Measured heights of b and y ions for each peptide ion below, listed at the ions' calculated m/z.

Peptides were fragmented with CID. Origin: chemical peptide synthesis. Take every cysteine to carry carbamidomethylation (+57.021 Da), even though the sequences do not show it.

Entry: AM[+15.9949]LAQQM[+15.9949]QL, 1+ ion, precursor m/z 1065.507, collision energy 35
<pre>
994.470 ... 20 "y8"
934.412 ... 999 "b8"
847.434 ... 609 "y7"
806.354 ... 619 "b7"
734.350 ... 280 "y6"
663.313 ... 340 "y5"
659.318 ... 400 "b6"
535.254 ... 280 "y4"
531.260 ... 120 "b5"
407.196 ... 70 "y3"
403.201 ... 50 "b4"
332.164 ... 30 "b3"
</pre>

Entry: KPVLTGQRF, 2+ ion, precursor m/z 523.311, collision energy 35
<pre>
917.520 ... 999 "y8"
880.536 ... 10 "b8"
820.468 ... 519 "y7"
724.435 ... 30 "b7"
721.399 ... 899 "y6"
608.315 ... 609 "y5"
596.377 ... 20 "b6"
539.355 ... 90 "b5"
507.267 ... 270 "y4"
459.264 ... 519 "y8++"
450.246 ... 480 "y3"
440.772 ... 190 "b8++"
438.307 ... 190 "b4"
410.737 ... 20 "y7++"
325.223 ... 80 "b3"
322.187 ... 20 "y2"
226.155 ... 140 "b2"
166.086 ... 20 "y1"
</pre>

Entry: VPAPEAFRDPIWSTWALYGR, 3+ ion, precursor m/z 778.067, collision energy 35
<pre>
1349.700 ... 40 "y11"
1193.631 ... 50 "b11"
1139.563 ... 100 "y9"
1117.063 ... 100 "y19++"
1068.537 ... 519 "y18++"
1051.031 ... 10 "b18++"
1033.018 ... 999 "y17++"
984.492 ... 70 "y16++"
983.495 ... 20 "b9"
969.499 ... 30 "b17++"
953.484 ... 160 "y8"
919.970 ... 100 "y15++"
912.957 ... 50 "b16++"
884.452 ... 70 "y14++"
877.438 ... 30 "b15++"
868.468 ... 40 "b8"
866.452 ... 80 "y7"
810.918 ... 20 "y13++"
765.404 ... 150 "y6"
733.875 ... 50 "b13++"
732.867 ... 30 "y12++"
712.366 ... 40 "b7"
690.359 ... 40 "b12++"
675.354 ... 30 "y11++"
597.319 ... 50 "b11++"
579.325 ... 180 "y5"
570.285 ... 30 "y9++"
565.298 ... 10 "b6"
508.288 ... 100 "y4"
492.251 ... 40 "b9++"
395.204 ... 70 "y3"
268.166 ... 40 "b3"
</pre>

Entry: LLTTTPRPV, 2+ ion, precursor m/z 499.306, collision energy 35
<pre>
884.520 ... 30 "y8"
783.472 ... 70 "b7"
771.436 ... 989 "y7"
670.388 ... 270 "y6"
627.371 ... 40 "b6"
569.341 ... 240 "y5"
530.318 ... 310 "b5"
468.293 ... 999 "y4"
442.764 ... 260 "y8++"
440.766 ... 60 "b8++"
429.271 ... 60 "b4"
392.240 ... 30 "b7++"
386.222 ... 130 "y7++"
371.240 ... 30 "y3"
335.698 ... 30 "y6++"
328.223 ... 150 "b3"
285.174 ... 20 "y5++"
227.175 ... 300 "b2"
215.139 ... 40 "y2"
</pre>